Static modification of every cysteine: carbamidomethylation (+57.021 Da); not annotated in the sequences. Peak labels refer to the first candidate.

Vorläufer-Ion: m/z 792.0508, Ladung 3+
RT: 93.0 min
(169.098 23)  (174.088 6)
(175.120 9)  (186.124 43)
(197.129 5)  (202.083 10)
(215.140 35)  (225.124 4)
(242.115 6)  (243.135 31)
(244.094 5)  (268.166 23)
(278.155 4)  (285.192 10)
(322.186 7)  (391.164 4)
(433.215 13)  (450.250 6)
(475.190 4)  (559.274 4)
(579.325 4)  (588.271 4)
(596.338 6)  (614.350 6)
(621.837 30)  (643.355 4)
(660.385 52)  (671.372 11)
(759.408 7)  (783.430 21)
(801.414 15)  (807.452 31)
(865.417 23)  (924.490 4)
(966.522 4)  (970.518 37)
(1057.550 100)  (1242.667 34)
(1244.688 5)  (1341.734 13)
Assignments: 865.417 -> y7, 801.414 -> y7-CH4SO, 433.215 -> y7 2+, 202.083 -> b2, 174.088 -> a2, 278.155 -> y2
Sequence: NSNEFVIFKEDSVPM(+15.99)TEIMK
Confidence in the match: 55%
Alternatives: none
Neutral mass: 2373.131 Da

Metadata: The sample comes from Bombyx mori. Digestion protease: trypsin. The instrument was Orbitrap Exploris 480, and the fragmentation method was HCD.